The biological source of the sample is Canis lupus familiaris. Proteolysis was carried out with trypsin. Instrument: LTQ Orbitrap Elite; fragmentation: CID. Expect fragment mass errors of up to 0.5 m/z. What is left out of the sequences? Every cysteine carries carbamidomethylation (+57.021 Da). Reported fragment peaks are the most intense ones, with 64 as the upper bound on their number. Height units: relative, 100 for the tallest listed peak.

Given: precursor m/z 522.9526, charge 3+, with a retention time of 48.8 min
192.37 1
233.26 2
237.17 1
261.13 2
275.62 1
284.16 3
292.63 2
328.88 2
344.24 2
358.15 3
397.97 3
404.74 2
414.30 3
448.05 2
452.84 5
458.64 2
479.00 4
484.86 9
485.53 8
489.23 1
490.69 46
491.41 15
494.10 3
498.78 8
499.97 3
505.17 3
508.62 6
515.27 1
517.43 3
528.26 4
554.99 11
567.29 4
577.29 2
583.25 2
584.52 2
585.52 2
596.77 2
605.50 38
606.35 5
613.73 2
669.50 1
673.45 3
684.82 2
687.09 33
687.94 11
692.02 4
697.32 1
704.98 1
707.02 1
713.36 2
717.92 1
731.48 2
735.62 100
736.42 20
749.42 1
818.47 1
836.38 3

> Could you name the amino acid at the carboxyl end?
Arginine, i.e. R.

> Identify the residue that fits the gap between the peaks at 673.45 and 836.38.
The difference is 162.93, which corresponds to tyrosine (Y), residue mass 163.06.

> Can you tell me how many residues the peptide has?
13 residues.

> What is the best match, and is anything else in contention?
PPYTITYFPVRGR, 99%

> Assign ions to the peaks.
735.62 y12++ | 490.69 y12+++ | 605.50 y10++ | 687.09 y11++ | 554.99 y9++ | 484.86 y12-H2O+++ | 567.29 y5-NH3 | 836.38 b7 | 673.45 b6 | 358.15 b3 | 584.52 y5

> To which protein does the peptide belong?
Glutathione S-transferase (A0A8C0NVB3), residues 23 to 35 (not unique: other genes encoding it, 6).